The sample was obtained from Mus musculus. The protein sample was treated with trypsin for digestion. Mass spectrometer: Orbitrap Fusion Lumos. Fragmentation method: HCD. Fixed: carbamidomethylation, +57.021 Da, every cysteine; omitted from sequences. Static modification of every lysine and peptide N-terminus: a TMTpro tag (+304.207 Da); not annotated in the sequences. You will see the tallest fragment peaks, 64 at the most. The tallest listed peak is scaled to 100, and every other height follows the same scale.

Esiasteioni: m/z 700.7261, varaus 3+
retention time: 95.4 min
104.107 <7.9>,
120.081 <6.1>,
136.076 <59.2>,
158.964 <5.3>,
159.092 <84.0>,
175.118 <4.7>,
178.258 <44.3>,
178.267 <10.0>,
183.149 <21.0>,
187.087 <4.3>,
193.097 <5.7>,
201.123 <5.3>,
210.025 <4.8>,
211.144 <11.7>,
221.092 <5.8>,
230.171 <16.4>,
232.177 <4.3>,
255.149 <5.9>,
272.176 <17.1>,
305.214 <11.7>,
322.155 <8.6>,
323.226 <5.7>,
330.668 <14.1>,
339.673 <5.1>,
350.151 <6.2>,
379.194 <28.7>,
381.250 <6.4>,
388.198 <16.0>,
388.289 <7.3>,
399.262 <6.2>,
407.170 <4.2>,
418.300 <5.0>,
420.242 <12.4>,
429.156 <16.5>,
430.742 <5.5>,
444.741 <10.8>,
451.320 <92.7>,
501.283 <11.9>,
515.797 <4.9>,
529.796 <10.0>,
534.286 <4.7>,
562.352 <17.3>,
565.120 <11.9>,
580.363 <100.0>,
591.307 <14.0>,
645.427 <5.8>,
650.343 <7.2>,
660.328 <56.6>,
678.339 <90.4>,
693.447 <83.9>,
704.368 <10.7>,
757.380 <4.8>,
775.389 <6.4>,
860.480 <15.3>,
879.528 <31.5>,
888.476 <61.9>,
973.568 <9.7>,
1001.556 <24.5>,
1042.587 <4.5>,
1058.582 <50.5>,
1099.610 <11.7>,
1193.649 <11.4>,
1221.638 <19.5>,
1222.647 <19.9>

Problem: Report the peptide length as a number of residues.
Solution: The peptide has 13 residues.

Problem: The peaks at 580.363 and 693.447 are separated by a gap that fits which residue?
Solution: The residue mass of leucine or isoleucine (L/I) is 113.084, which matches the gap of 113.084.

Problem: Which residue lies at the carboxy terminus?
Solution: It is lysine (K).

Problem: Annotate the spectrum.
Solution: 451.32 (y1 +K), 580.36 (y2 +E), 693.45 (y3 +L), 879.53 (y4 +W), 1042.59 (y5 +Y), 1099.61 (y6 +G), 420.24 (b1 +D), 534.29 (b2 +N), 591.31 (b3 +G), 678.34 (b4 +S), 775.39 (b5 +P), 888.48 (b6 +I), 1001.56 (b7 +L), 1058.58 (b8 +G), 1221.64 (b9 +Y), 562.35 (y2-H2O), 660.33 (b4-H2O), 757.38 (b5-H2O), 650.34 (a4), 860.48 (a6), 973.57 (a7), 1193.65 (a9), 183.15 (PI-CO internal), 193.10 (GY-CO internal), 211.14 (PI internal), 221.09 (GY internal), 322.16 (YW-CO internal), 350.15 (YW internal), 381.25 (PILG internal), 407.17 (GYW internal), 136.08 (Y immonium), 159.09 (W immonium), 305.21 (whole tag), 1222.65 (b9 isotope)

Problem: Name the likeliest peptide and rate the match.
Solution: DNGSPILGYWLEK (0.99)

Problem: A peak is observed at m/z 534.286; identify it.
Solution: That's b2 at m/z 534.286, in other words the first 2 residues (DN), charge 1+.